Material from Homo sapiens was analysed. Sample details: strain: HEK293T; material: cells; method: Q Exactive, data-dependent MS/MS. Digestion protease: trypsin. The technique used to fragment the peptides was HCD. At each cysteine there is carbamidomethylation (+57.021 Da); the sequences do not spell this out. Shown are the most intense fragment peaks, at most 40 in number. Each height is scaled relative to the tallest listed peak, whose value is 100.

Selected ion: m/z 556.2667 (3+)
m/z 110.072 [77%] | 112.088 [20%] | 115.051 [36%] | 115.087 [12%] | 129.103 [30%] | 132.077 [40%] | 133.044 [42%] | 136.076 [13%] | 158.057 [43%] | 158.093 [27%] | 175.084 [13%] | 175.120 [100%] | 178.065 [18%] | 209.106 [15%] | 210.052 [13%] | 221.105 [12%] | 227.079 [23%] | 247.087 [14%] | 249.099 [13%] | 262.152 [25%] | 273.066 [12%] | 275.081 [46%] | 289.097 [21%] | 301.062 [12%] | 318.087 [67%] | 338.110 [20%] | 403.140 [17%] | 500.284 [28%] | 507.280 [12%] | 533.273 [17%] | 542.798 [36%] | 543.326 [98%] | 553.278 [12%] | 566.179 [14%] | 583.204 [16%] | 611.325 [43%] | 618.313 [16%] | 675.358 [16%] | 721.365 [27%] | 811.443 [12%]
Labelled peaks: [(110.072, "Imm-H"), (112.088, "Imm-R-NH3"), (133.044, "Imm-C(cam)"), (158.057, "b1"), (158.093, "y1-NH3"), (175.120, "y1"), (209.106, "internal-HA"), (289.097, "internal-CQ"), (301.062, "b2-NH3"), (318.087, "b2"), (507.280, "y9^2"), (542.798, "y10^2"), (543.326, "y5"), (566.179, "b4-NH3"), (583.204, "b4"), (611.325, "y11^2"), (675.358, "y12^2"), (811.443, "y7-NH3")]
Putative IDs:
1) [Carbamyl]-NCQHANAERPTVAR: 0.99
Formula: C65H107N27O23S
Monoisotopic mass: 1665.7754 Da
Cleavages seen: 7 of 13
Organism: Homo sapiens
Measured neutral mass: 1665.778 Da